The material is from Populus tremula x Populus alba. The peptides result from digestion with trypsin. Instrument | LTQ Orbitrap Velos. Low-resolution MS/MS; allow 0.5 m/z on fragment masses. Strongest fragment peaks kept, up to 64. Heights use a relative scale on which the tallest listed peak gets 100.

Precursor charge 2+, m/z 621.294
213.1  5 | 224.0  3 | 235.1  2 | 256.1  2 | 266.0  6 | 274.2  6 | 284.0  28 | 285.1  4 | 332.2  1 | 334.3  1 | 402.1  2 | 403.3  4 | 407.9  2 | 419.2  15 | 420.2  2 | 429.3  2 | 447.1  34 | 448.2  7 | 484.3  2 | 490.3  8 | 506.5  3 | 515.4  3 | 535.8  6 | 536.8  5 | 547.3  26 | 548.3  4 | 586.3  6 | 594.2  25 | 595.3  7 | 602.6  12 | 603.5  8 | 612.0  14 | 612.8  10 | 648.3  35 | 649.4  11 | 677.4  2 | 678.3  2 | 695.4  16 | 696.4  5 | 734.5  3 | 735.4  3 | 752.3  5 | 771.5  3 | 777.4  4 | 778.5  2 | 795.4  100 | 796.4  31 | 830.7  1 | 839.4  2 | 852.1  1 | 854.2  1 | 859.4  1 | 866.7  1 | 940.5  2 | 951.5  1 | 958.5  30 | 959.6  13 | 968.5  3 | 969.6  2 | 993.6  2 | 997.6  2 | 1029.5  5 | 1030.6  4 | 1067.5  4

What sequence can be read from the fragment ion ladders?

Converting the precursor at m/z 621.294 (2+) to neutral mass gives 1240.573 Da.

Reading from the C-terminal end, the y series starts at water plus a proton (19.018):
y2 274.2: +255.2 = maybe R + V; order not shown
y3 403.3: +129.1 = E
y4 490.3: +87.0 = S
y5 547.3: +57.0 = G
y6 648.3: +101.0 = T
y7 795.4: +147.1 = F
y8 958.5: +163.1 = Y
y9 1029.5: +71.0 = A
The last y ion falls 212.1 short of MH+, which corresponds to maybe D + P, or L/I + V; order not shown

The b series is read from the N-terminus and starts from a proton (1.007):
b2 213.1: +212.1 = maybe D + P, or L/I + V; order not shown
b3 284.0: +70.9 = A
b4 447.1: +163.1 = Y
b5 594.2: +147.1 = F
b6 695.4: +101.2 = T
b7 752.3: +56.9 = G
b8 839.4: +87.1 = S
b9 968.5: +129.1 = E
b10 1067.5: +99.0 = V
Remaining mass between the last b ion and MH+ - H2O: 156.1 = R

Result: {212.1}AYFTGSEVR, incomplete where a mass is shown.

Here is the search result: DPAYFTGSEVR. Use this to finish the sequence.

DP weighs 212.080, for the gap of 212.1.
Peptide mass: 1240.572 Da (calculated).

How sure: confident, 99%
Fragment assignments: b2 = 213.1 | b3-H2O = 266.0 | y2 = 274.2 | b3 = 284.0 | y3 = 403.3 | a4 = 419.2 | b4 = 447.1 | b4 M+1 = 448.2 | y4 = 490.3 | y9++ = 515.4 | y5 = 547.3 | y5 M+1 = 548.3 | b5 = 594.2 | b5 M+1 = 595.3 | y6 = 648.3 | y6 M+1 = 649.4 | b6-H2O = 677.4 | b6 = 695.4 | b6 M+1 = 696.4 | b7-H2O = 734.5 | b7 = 752.3 | y7-H2O = 777.4 | y7 = 795.4 | y7 M+1 = 796.4 | b8 = 839.4 | y8 = 958.5 | y8 M+1 = 959.6 | b9 = 968.5 | b9 M+1 = 969.6 | y9 = 1029.5 | y9 M+1 = 1030.6 | b10 = 1067.5